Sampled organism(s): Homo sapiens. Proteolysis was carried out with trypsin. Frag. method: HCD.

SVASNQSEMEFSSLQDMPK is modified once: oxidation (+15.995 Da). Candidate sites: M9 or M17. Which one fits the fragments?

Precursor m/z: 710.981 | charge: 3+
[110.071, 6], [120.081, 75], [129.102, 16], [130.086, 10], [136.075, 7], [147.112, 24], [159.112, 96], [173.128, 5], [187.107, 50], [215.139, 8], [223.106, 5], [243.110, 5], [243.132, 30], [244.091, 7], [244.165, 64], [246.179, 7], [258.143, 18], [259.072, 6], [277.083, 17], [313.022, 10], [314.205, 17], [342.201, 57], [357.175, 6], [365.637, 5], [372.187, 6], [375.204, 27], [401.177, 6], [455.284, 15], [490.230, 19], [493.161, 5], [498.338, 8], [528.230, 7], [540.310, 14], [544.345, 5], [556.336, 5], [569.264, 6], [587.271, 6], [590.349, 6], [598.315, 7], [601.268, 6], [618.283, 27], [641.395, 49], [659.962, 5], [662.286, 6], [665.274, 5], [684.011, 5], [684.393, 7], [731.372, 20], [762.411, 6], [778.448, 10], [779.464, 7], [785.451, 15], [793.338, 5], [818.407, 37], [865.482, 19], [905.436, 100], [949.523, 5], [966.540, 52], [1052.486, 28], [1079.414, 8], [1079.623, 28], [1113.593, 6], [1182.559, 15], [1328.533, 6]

M9 is the modified position, so the peptide reads SVASNQSEM[Oxidation]EFSSLQDMPK. The assignment to M9 agrees with y_3 at 375.204, y_7 at 818.407 and y_8 at 905.436, while the assignment to M17 does not.

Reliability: 0.99
Peaks accounted for: [(905.436, "y_8"), (159.112, "a_2"), (120.081, "imm F"), (244.165, "y_2"), (187.107, "b_2"), (818.407, "y_7"), (375.204, "y_3"), (618.283, "y_5"), (147.112, "y_1"), (731.372, "y_6"), (490.230, "y_4"), (258.143, "b_3"), (277.083, "internal EM[Oxidation]"), (129.102, "y_1-H2O"), (130.086, "y_1-NH3"), (1079.414, "b_10"), (244.091, "internal QD"), (259.072, "internal EM[Oxidation]-H2O"), (601.268, "y_5-NH3"), (569.264, "b_6-H2O"), (401.177, "internal ASNQ"), (357.175, "internal LQD"), (372.187, "internal VASN"), (587.271, "b_6")]